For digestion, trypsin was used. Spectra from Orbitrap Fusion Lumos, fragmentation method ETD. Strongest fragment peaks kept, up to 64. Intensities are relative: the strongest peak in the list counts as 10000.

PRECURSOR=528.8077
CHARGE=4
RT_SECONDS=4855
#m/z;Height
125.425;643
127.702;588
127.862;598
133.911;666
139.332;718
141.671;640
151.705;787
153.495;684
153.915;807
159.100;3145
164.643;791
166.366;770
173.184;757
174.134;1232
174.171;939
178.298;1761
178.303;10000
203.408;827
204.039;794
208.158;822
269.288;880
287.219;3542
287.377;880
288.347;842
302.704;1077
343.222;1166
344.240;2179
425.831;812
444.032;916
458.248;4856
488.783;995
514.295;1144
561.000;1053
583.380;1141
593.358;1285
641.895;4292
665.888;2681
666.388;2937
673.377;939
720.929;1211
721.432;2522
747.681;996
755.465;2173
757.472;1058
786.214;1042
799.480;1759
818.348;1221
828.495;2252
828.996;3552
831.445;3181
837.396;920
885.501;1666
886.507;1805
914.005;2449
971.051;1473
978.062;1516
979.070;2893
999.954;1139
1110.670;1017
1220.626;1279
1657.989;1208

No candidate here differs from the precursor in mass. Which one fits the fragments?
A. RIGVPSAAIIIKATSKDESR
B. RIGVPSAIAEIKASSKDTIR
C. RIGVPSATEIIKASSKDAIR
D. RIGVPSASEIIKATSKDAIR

The answer is C, RIGVPSATEIIKASSKDAIR.

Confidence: 0.99
Assigned peaks: 159.100 [z1+] | 343.222 [z3+] | 458.248 [z4+] | 673.377 [z6+] | 831.445 [z8+] | 593.358 [z11++] | 885.501 [z17++] | 914.005 [z18++] | 174.134 [c1+] | 287.219 [c2+] | 344.240 [c3+] | 799.480 [c8+] | 641.895 [c12++] | 720.929 [c14++] | 828.495 [c16++] | 978.062 [c19++] | 828.996 [c16++ isotope]